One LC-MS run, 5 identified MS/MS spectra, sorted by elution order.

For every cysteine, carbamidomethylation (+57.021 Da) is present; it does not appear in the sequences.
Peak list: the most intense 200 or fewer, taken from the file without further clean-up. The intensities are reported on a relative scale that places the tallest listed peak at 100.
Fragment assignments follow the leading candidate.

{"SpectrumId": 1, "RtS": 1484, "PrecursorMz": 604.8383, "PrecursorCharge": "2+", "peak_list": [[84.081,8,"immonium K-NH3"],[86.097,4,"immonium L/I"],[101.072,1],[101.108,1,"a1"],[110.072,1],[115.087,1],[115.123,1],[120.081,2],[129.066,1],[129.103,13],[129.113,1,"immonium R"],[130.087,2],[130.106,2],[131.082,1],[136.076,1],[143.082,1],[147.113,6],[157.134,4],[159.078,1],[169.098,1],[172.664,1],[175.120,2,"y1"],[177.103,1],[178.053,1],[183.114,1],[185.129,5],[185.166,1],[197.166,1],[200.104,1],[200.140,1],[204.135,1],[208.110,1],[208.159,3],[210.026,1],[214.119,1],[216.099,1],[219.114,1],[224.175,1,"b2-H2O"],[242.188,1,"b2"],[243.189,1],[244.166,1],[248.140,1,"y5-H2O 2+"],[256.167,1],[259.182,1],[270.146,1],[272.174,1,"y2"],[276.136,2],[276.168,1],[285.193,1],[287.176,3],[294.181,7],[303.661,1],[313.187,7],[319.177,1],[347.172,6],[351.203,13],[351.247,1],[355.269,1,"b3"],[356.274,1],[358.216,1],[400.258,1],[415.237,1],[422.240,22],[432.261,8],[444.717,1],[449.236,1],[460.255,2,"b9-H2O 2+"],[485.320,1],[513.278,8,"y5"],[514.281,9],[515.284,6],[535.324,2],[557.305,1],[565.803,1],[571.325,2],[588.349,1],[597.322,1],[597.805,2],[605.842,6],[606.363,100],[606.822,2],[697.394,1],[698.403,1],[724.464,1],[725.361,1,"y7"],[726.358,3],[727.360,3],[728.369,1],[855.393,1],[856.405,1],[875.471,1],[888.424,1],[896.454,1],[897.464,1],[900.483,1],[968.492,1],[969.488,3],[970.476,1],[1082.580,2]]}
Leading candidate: KLIEPDPGSPR
Conf.: highly likely, 90%
PTMs: none
Measured neutral mass: 1207.662 Da
Residues whose order the peaks leave open: K1-L2, P5-D6, P7-S9

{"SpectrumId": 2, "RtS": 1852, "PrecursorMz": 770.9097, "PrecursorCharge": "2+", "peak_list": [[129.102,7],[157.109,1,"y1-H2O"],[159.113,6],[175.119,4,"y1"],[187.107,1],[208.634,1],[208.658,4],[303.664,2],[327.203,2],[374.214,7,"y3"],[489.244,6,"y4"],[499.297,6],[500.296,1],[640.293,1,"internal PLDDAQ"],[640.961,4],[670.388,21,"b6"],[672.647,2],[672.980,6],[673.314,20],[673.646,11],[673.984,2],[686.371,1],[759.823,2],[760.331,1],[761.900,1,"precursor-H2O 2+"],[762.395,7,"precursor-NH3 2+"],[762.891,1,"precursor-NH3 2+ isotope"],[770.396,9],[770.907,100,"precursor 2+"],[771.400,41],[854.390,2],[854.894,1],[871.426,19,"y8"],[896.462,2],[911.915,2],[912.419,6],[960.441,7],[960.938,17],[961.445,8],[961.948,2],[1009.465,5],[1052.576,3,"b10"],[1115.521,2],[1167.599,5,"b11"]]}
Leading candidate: RVVTVDGPLDDAQR
Conf.: highly likely, 90%
PTMs: none
Measured neutral mass: 1539.805 Da
Residues whose order the peaks leave open: R1-D6, G7-D10, A12-Q13

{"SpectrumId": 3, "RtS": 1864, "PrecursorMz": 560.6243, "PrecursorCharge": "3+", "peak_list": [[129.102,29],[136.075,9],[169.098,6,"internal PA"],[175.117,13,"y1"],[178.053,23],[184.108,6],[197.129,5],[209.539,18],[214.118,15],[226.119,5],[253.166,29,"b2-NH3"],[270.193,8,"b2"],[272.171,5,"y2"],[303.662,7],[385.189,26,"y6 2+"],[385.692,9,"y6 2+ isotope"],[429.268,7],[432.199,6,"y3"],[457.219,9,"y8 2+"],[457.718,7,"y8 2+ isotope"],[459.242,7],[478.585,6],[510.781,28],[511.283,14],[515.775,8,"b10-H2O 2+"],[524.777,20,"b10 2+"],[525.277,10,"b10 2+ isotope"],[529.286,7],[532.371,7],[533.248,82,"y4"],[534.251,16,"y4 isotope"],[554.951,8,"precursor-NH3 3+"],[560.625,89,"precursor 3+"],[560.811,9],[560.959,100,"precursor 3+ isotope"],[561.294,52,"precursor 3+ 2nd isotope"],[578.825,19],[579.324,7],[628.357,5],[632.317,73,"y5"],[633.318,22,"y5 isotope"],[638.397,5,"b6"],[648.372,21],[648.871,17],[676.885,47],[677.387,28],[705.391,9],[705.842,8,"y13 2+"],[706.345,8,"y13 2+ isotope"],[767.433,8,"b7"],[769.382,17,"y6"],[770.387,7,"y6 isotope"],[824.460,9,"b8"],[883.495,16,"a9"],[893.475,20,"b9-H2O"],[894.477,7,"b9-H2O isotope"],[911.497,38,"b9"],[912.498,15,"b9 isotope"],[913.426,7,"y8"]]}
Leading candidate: LRPALSEGSHVTCPR
Conf.: almost certain, 99%
PTMs: only the fixed ones
Measured neutral mass: 1678.851 Da
Residues whose order the peaks leave open: L1-R2, P3-S6

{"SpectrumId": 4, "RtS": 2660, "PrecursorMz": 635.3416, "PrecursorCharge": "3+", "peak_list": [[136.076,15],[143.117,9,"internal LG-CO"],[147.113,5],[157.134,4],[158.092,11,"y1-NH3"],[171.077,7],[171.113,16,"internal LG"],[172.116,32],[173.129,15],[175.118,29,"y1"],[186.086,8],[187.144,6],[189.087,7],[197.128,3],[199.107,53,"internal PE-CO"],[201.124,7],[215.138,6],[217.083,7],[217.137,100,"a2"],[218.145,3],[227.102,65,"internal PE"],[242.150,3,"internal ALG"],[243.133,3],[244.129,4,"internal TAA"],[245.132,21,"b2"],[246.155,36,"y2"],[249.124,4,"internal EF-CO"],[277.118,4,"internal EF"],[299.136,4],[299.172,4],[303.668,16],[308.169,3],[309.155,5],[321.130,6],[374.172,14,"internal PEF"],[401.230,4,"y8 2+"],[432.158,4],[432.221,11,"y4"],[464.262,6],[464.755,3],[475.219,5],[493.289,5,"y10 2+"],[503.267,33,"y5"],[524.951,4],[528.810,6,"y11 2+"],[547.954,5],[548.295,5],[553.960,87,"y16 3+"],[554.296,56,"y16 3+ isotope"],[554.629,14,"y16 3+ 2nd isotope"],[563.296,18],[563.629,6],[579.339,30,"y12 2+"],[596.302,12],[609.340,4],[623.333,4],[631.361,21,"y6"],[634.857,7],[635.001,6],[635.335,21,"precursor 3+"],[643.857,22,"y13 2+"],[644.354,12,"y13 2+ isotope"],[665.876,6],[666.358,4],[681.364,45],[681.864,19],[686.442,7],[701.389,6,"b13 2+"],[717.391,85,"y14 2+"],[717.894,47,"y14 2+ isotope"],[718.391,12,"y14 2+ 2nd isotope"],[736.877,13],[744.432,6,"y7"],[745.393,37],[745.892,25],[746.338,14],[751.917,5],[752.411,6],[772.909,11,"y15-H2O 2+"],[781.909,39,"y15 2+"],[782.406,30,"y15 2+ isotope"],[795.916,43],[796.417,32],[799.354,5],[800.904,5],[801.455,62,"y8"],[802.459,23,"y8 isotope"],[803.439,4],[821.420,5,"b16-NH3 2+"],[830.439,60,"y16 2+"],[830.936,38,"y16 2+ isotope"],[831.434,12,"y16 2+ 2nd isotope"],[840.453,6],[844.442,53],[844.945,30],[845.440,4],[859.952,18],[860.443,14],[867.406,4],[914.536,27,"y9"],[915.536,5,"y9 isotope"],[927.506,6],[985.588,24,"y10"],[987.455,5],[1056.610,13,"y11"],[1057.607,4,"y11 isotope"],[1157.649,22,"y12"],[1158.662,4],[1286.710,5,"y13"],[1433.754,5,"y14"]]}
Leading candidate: MLPEFETAALGLKAGEAR
Conf.: almost certain, 99%
PTMs: none
Measured neutral mass: 1903.003 Da
Residues whose order the peaks leave open: M1-L2, G15-E16

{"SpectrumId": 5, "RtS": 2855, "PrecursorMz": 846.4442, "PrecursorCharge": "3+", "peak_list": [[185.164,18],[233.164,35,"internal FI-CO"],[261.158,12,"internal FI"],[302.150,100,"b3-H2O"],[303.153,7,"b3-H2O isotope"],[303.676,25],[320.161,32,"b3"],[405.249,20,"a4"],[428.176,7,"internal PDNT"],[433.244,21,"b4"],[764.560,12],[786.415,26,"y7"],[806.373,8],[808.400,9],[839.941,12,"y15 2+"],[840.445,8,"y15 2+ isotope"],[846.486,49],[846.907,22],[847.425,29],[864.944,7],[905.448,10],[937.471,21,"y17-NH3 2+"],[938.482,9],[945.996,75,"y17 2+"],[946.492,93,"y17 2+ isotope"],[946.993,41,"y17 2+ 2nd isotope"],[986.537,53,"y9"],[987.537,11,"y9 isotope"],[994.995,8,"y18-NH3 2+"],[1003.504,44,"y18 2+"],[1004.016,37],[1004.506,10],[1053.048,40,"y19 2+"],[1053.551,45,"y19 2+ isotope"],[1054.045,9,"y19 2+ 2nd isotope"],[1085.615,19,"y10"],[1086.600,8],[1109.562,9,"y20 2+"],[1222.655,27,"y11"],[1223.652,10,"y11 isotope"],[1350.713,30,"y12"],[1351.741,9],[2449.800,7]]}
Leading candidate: ATFIVDPDNTIQHVSINNLNVGR
Conf.: highly likely, 90%
PTMs: none
Measured neutral mass: 2536.311 Da
Residues whose order the peaks leave open: A1-F3, P7-D8, N9-I11, S15-I16, N17-R23

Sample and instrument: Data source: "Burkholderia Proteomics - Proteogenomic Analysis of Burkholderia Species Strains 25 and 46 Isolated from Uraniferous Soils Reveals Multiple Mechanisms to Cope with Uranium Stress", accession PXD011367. The sample was sourced from Burkholderia sp. H5.7(2011). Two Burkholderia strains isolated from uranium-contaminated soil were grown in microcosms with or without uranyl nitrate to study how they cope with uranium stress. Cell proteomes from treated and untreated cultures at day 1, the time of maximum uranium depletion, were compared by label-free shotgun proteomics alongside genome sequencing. Cell pellets lysed in SDS buffer with freeze-thaw and bead beating; SDS-PAGE lanes cut into four sections, in-gel trypsin digestion; nanoLC C18 60 min gradient, Q Exactive HF data-dependent MS/MS; three technical replicates. The sample: strain: SRS-46; genome: SAMN08567954; material: cells; treatment: uranyl nitrate; dose: 1000 µM uranium; time: 1 day; medium: 4 M medium with 0.04% yeast extract. For digestion, trypsin was used.